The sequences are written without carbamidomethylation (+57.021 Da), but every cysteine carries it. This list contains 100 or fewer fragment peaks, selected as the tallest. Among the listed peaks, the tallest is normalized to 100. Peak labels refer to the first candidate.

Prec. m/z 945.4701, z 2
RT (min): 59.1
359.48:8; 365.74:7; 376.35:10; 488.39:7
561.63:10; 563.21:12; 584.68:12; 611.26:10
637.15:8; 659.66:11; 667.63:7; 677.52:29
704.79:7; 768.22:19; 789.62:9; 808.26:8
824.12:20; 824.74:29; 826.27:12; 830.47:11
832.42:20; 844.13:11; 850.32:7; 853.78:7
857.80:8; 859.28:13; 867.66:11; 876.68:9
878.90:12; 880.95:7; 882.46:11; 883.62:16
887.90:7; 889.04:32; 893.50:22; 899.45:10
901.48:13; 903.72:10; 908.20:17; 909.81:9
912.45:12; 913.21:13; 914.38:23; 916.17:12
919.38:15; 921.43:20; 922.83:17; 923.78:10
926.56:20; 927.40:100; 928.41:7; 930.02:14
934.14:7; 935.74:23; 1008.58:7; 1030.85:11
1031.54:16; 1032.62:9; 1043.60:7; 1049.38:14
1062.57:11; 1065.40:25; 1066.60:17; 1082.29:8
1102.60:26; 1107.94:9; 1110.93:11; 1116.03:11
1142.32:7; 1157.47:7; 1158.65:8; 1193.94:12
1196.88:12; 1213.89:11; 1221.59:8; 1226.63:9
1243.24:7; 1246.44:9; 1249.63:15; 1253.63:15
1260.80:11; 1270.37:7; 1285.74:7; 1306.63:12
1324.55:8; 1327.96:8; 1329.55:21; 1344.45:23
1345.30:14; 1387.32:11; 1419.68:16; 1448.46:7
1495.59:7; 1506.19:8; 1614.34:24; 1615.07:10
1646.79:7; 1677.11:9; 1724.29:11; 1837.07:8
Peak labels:
563.21 → y5
824.12 → y7
1065.40 → y9
1306.63 → y11
1419.68 → y12
889.04 → y16^2+
919.38 → y8-H2O
808.26 → b8-NH3
Best match: LNAGDLLQQIFNGDDTR
Certainty: near certain
Chemical formula: C80H128N24O29
Calculated mass: 1888.9279 Da
Precursor error: -1.2 ppm
Bond coverage: 6 of 16
Source protein: RING-type E3 ubiquitin transferase (Tb11.02.1690, Q385Z6)
Protein's organism: Trypanosoma brucei
Order not fixed by the main ion series: N2-D5, L7-Q8, Q9-I10, F11-N12, G13-R17

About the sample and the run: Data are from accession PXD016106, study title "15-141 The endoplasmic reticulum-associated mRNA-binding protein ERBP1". The sample comes from Trypanosoma brucei. The sample: material: bloodstream-form cells, affinity-purified protein complexes; extract: tandem affinity purification eluate. The protease here was trypsin. Instrument: LTQ Orbitrap (fragmentation by CID). MS2 resolution: low (0.5 m/z tolerance).